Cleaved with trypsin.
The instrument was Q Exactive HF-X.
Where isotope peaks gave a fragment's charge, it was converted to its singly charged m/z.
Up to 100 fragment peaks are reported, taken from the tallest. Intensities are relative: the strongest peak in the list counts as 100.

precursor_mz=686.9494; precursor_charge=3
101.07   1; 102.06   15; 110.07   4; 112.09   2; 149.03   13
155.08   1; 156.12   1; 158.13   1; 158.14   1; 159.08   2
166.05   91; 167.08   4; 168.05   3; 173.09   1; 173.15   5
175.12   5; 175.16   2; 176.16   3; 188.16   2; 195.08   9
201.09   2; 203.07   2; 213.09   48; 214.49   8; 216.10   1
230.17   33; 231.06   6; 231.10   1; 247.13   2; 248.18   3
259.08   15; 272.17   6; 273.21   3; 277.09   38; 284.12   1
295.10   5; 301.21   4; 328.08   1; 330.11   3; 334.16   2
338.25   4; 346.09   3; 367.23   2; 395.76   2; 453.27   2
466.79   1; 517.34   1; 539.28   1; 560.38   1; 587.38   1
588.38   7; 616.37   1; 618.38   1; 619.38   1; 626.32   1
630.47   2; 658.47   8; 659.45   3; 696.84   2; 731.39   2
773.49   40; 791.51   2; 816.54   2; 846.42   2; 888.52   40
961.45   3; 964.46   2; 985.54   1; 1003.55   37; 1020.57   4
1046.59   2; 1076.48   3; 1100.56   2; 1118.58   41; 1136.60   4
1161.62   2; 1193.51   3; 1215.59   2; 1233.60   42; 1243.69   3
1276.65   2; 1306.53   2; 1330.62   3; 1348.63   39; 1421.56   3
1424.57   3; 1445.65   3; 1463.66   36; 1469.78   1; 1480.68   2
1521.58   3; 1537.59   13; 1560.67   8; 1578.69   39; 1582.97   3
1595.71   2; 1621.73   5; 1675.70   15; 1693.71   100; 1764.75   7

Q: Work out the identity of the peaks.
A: imm E 102.06, y1+ 166.05, AE-CO internal 173.09, AE internal 201.09, DD-CO internal 203.07, tag ion 230.17, DD internal 231.06, y2-CH4SO+ 231.10, a1+ 273.21, y2-H2O+ 277.09, y2+ 295.10, b1+ 301.21, DDD internal 346.09, a2+ 630.47, b2+ 658.47, b3+ 773.49, b4+ 888.52, b5-H2O+ 985.54, b5+ 1003.55, b6-H2O+ 1100.56, b6+ 1118.58, b7-H2O+ 1215.59, b7+ 1233.60, b8-H2O+ 1330.62, b8+ 1348.63, b9-H2O+ 1445.65, b9+ 1463.66, b10-H2O+ 1560.67, b10+ 1578.69, b11-H2O+ 1675.70, b11+ 1693.71, b12+ 1764.75

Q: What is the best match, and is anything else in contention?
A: [TMT6plex]-AK[TMT6plex]DDDDDDDDDAEM[Oxidation] (99%)

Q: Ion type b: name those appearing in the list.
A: b1, b2, b3, b4, b5, b6, b7, b8, b9, b10, b11 and b12.

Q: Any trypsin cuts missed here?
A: 1 altogether: after K2.

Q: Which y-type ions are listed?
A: y1 and y2.

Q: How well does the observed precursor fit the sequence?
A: The m/z should be 686.9493 in theory, so the error is +0.1 ppm.